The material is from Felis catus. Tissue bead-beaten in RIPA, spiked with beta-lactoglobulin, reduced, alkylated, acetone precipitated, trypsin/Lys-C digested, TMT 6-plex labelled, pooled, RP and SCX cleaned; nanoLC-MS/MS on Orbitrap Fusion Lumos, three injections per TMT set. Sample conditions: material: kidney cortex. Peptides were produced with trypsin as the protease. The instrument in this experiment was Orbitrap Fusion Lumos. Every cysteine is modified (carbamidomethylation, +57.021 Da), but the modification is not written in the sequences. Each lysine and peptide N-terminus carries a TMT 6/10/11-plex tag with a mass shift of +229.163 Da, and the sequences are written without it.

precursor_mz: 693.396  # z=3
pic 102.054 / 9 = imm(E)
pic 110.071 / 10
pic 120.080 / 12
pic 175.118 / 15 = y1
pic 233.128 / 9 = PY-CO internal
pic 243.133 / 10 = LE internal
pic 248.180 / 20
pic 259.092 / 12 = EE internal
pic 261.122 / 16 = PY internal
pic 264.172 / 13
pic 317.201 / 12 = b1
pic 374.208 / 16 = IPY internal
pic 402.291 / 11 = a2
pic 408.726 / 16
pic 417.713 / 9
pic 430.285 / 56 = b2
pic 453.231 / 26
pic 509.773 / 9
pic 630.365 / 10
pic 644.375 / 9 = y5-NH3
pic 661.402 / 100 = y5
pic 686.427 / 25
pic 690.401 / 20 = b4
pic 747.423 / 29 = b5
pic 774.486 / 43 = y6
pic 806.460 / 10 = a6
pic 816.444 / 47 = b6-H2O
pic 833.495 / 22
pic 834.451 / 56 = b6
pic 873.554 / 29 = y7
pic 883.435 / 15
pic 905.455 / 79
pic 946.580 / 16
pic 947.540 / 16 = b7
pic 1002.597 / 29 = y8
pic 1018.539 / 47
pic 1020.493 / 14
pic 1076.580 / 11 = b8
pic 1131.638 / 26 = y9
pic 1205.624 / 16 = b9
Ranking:
1. SIPYGSLEEVIPYLIR 0.99
Modified residues: only the fixed ones
Chemical formula: C95[13C]4H157N20[15N]O27
Intensity explained: 64%
Cleavages seen: 11 of 15
From protein: Proline dehydrogenase (PRODH2, A0ABI7WY15)
Residues the ladder does not order: P3-Y4, P12-I15